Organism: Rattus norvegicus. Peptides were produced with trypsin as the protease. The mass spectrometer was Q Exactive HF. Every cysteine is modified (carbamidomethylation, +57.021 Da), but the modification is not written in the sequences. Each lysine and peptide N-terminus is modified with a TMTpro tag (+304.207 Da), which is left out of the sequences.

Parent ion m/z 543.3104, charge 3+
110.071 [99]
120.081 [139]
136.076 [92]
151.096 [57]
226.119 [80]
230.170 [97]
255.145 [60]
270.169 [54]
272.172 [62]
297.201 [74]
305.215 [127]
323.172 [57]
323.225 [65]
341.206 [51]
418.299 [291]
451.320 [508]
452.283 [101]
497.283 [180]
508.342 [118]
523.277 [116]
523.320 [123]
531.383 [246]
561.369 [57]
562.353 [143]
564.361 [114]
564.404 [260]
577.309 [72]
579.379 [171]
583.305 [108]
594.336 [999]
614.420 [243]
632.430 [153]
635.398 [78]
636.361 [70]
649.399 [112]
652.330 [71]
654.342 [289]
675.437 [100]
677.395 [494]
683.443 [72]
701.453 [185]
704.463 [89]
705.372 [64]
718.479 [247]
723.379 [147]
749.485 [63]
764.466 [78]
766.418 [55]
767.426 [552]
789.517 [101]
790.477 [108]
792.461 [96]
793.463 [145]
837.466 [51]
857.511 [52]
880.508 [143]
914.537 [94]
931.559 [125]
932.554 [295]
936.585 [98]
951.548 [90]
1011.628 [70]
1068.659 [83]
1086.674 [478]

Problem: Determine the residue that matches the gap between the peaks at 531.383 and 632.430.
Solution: The match is threonine (T): gap 101.047, residue mass 101.048.

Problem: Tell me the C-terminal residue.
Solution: Arginine (R)

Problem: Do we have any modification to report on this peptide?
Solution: No modification to report.

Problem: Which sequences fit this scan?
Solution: LLTCIEPPQPR
Confidence in the match: very strong

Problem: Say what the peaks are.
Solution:
* 272.172 = y2 +PR
* 497.283 = y4 +PQ
* 594.336 = y5 +P
* 723.379 = y6 +E
* 418.299 = b1 +L
* 531.383 = b2 +L
* 632.430 = b3 +T
* 792.461 = b4 +C
* 255.145 = y2-NH3
* 577.309 = y5-NH3
* 705.372 = y6-H2O
* 614.420 = b3-H2O
* 764.466 = a4
* 323.172 = PPQ internal
* 305.215 = intact tag

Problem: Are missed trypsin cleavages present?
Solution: No, none.